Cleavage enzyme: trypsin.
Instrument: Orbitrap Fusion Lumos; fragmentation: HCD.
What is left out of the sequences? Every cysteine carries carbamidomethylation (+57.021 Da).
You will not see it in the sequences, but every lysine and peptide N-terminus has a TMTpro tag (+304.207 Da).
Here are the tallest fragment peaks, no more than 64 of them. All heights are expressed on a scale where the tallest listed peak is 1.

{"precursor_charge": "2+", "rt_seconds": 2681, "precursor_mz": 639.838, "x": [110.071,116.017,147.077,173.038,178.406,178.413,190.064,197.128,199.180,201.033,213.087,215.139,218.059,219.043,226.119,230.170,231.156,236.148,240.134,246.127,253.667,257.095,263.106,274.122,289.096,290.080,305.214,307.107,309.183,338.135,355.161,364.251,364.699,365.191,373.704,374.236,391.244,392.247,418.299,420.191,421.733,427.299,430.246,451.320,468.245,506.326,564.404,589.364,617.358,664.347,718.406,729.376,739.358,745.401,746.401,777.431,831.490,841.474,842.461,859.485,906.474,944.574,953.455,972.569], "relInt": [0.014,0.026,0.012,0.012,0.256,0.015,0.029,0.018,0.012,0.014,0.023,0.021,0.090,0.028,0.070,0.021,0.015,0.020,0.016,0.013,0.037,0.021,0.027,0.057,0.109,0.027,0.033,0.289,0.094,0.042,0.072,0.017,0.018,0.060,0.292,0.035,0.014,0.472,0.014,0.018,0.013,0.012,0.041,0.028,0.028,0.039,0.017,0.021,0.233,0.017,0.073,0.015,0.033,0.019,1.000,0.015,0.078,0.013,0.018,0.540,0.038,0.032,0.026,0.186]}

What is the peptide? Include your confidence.
SPQELLCGA (secure, 99%)

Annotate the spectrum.
147.077 [y2], 190.064 [int. CG-CO], 218.059 [int. CG], 226.119 [int. PQ], 246.127 [int. LC-CO], 274.122 [int. LC], 289.096 [y3-H2O], 305.214 [tag ion], 307.107 [y3], 355.161 [int. PQE], 364.251 [a1], 392.247 [b1], 420.191 [y4], 468.245 [int. PQEL], 589.364 [a3], 617.358 [b3], 718.406 [a4], 729.376 [b4-NH3], 746.401 [b4], 831.490 [a5], 841.474 [b5-H2O], 842.461 [b5-NH3], 859.485 [b5], 944.574 [a6], 972.569 [b6]

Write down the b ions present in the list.
b1, b3, b4, b5 and b6.

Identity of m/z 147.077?
The ion observed at m/z 147.077 is y2. It represents the last 2 residues (GA), charge 1+.

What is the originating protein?
Prothrombin (F2, P00734), residues 385 to 393 (other genes whose proteins hold it: 1).

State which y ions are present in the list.
y2, y3 and y4.